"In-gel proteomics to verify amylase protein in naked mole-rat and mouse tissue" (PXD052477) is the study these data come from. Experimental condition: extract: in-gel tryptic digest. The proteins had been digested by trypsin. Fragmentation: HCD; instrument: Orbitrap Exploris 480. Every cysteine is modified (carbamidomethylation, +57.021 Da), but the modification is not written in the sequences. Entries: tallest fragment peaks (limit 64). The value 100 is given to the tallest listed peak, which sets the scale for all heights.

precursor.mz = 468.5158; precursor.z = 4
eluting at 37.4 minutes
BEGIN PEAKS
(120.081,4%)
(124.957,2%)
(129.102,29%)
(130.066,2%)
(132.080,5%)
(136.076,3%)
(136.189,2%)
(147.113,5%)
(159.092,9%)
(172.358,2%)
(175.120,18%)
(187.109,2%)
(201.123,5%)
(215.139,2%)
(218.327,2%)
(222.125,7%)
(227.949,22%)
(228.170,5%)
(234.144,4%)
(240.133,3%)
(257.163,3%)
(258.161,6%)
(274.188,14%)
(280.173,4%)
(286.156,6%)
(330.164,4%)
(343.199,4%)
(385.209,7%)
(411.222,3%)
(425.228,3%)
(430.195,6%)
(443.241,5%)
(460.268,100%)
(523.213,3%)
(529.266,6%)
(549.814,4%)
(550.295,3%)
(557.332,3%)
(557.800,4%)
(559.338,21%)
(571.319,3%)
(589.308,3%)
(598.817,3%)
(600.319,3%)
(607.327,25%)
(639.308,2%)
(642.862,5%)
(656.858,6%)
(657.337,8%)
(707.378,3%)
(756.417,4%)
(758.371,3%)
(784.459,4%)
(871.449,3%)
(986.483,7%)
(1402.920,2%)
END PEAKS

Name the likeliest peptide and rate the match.
VKDLTVQKADDVVWVR
Certainty: 98%
Alternative assignments: none close

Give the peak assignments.
y1 175.120, y2 274.188, y3 460.268, y4 559.338, y4^2+ 280.173, b2 228.170, b3 343.199, b5 557.332, b7 784.459, b10^2+ 549.814, b11^2+ 607.327, b12^2+ 656.858, y2-NH3 257.163, y3-NH3 443.241, y3-NH3^2+ 222.125, b11-NH3^2+ 598.817, int(TV) 201.123, int(LT) 215.139, int(VW-CO) 258.161, int(VW) 286.156, int(DLT) 330.164, int(KADD) 430.195, W immonium 159.092

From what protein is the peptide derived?
Aspartate--tRNA ligase, cytoplasmic (Dars1, Q922B2, Mus musculus), residues 48 to 63.